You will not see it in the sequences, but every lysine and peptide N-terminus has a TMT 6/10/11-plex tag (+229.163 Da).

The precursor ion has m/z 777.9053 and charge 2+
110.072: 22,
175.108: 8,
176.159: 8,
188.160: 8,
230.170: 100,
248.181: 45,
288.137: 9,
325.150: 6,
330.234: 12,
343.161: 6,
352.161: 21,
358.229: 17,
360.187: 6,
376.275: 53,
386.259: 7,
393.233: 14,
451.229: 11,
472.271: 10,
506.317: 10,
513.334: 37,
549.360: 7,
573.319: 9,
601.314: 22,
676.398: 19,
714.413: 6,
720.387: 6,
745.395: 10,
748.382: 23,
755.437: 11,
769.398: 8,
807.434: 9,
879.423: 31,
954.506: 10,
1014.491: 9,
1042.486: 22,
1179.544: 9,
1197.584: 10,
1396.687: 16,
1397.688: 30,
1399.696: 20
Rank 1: QNEFMYHK - 0.99
Theoretical neutral mass: 1553.8066 Da; Mass error: -6.8 ppm; Share of listed intensity explained: 63%; Backbone bonds with an ion: 7 of 7; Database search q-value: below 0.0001; Order not fixed by the main ion series: none
Assignments:
- imm. H, 110.072
- cleaved tag, 230.170
- a(1), 330.234
- b(1), 358.229
- y(1), 376.275
- b(2), 472.271
- y(2), 513.334
- a(3), 573.319
- b(3), 601.314
- y(3), 676.398
- a(4), 720.387
- b(4), 748.382
- prec-NH3²⁺, 769.398
- y(4), 807.434
- b(5), 879.423
- y(5), 954.506
- a(6), 1014.491
- b(6), 1042.486
- b(7), 1179.544
- y(7), 1197.584

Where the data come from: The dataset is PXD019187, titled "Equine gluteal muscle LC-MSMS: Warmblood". The sample comes from Equus caballus. Experimental condition: strain: Warmblood; material: gluteus medius muscle; mixed groups: myofibrillar myopathy and control horses in one TMT10 set; extract: RIPA buffer protein extract, tryptic peptides. Digestion protease: trypsin. Which instrument? Q Exactive HF.